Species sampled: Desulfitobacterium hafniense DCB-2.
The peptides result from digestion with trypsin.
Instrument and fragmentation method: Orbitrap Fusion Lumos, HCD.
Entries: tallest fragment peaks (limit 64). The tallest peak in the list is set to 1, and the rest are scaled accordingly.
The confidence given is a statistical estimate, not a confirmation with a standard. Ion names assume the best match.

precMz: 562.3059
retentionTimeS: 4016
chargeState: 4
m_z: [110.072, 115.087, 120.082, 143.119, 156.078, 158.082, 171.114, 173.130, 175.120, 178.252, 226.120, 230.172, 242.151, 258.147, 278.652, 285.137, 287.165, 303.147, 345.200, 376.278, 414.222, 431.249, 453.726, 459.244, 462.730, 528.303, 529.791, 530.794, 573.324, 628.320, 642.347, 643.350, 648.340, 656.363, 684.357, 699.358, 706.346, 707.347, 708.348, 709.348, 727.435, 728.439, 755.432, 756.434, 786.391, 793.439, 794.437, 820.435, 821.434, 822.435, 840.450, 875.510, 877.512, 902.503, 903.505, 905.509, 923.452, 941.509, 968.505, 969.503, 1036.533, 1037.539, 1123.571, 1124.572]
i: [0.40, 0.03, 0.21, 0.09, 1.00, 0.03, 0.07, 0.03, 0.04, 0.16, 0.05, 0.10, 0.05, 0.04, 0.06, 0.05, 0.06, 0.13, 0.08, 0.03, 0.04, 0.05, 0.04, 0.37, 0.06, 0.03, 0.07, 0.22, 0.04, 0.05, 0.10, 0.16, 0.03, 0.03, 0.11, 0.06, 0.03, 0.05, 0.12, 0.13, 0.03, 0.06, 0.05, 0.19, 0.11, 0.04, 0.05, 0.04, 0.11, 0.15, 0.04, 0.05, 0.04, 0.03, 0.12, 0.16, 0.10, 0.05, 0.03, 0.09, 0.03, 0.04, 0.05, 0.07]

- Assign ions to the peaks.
  175.120 [y1 +R]; 628.320 [y5]; 699.358 [y6 +A]; 786.391 [y7 +S]; 923.452 [y8 +H]; 1036.533 [y9 +L]; 1123.571 [y10 +S]; 345.200 [b1 +(tmt)-D]; 459.244 [b2 +N]; 684.357 [b4 +PQ]; 840.450 [b6 +VG]; 822.435 [b6-H2O]; 431.249 [a2]; 528.303 [a3]; 656.363 [a4]; 242.151 [int. GLA]; 258.147 [int. AVS]; 110.072 [immonium H]; 230.172 [intact tag]; 1037.539 [y9 13C]

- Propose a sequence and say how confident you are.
  (tmt)-DNPQVGLAVSLHSAHNTTR
Estimated probability: 0.99
Other candidates: none in contention

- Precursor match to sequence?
  Using the theoretical m/z of 562.3014, one obtains an error of +7.9 ppm.

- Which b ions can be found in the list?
  b1, b2, b4 and b6.

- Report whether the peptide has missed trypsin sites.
  Zero missed sites.